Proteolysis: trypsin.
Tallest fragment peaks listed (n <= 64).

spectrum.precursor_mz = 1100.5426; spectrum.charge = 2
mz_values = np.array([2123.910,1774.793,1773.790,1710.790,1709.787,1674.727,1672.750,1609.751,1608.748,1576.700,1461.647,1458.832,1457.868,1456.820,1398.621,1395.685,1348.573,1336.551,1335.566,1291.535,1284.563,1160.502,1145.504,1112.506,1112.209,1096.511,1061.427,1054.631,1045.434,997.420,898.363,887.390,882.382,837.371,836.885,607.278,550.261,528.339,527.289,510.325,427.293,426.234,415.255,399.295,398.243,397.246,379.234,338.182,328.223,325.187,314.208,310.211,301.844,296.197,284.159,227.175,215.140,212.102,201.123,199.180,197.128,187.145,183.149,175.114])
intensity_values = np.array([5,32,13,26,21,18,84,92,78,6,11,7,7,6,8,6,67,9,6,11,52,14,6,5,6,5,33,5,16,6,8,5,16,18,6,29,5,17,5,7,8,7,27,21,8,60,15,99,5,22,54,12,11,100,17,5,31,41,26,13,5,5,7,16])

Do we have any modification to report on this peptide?
Yes. To be listed: oxidation on M15.

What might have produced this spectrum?
ISLITPNIGMVYSGM(+15.99)GPDYR
Probability correct: 90%
Competing matches: ISLITPNIGM(+15.99)VYSGMGPDYR (confidence 10%)
The peaks do not settle the modification site.

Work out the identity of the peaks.
internal-IT-CO 187.15 | internal-IT-H2O 197.13 | internal-LI-CO 199.18 | b2+ 201.12 | internal-PN 212.10 | internal-IT 215.14 | internal-LI 227.18 | b3-H2O+ 296.20 | internal-LIT-H2O 310.21 | b3+ 314.21 | internal-PNI 325.19 | internal-LIT 328.22 | y2+ 338.18 | a4+ 399.30 | internal-SLIT 415.26 | internal-ITPN 426.23 | b4+ 427.29 | b5-H2O+ 510.33 | b5+ 528.34 | y4+ 550.26 | y5+ 607.28 | y15++ 836.89 | y16++ 887.39 | y8+ 898.36 | y9+ 1061.43 | y10-CH4SO+ 1096.51 | y10+ 1160.50 | y12-CH4SO+ 1284.56 | y11+ 1291.54 | y12+ 1348.57 | y13+ 1461.65 | y15-CH4SO+ 1608.75 | y15-CH4SO+ M+1 1609.75 | y15+ 1672.75 | y16-CH4SO+ 1709.79 | y16-CH4SO+ M+1 1710.79 | y16+ 1773.79

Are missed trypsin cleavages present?
None.

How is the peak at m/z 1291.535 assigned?
The annotation at m/z 1291.535 is y11+, which stands for the last 11 residues (MVYSGMGPDYR), charge 1+.

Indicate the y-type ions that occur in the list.
y2, y4, y5, y8, y9, y10, y11, y12, y13, y15 and y16.